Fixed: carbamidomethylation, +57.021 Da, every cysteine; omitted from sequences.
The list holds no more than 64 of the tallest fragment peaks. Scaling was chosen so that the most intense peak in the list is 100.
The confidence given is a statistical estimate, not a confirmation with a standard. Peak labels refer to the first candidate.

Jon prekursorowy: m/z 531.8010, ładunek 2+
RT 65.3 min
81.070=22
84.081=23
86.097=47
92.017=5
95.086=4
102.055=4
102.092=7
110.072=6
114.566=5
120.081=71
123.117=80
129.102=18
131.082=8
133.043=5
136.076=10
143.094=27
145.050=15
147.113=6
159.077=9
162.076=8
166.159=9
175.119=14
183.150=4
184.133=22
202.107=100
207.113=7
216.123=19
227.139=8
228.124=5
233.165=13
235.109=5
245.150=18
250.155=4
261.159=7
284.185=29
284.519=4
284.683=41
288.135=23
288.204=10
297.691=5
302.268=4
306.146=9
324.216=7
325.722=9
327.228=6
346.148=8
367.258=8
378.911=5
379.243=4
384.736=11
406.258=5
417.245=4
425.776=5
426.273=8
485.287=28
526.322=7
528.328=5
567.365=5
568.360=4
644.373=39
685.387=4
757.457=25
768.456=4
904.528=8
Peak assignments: [(175.119, "y1 +R"), (288.204, "y2 +L"), (417.245, "y3 +E"), (644.373, "y5 +LN"), (757.457, "y6 +L"), (904.528, "y7 +F"), (159.077, "b2 +AS"), (306.146, "b3 +F"), (288.135, "b3-18"), (131.082, "a2"), (86.097, "imm L/I"), (102.055, "imm E"), (120.081, "imm F")]
Top candidate: ASFLLNELR - 99%
PTMs: none | Molecular formula: C48H79N13O14 | Theoretical neutral mass: 1061.5869 Da | Error: +0.5 ppm | Cleavages seen: 6 of 8 | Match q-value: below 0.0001 | Taxon: Ectocarpus siliculosus | Neutral mass: 1061.587 Da | Order not fixed by the main ion series: A1-S2, L5-N6

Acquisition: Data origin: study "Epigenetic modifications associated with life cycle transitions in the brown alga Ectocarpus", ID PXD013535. The sample analysed here came from Ectocarpus siliculosus. Sample conditions: strain: Ec32; material: histones from isolated nuclei; extract: acid-extracted histones, SDS-PAGE gel band, protease digest. The enzyme used for digestion was trypsin. The mass spectrometer used was Q Exactive HF-X, with HCD as the fragmentation method.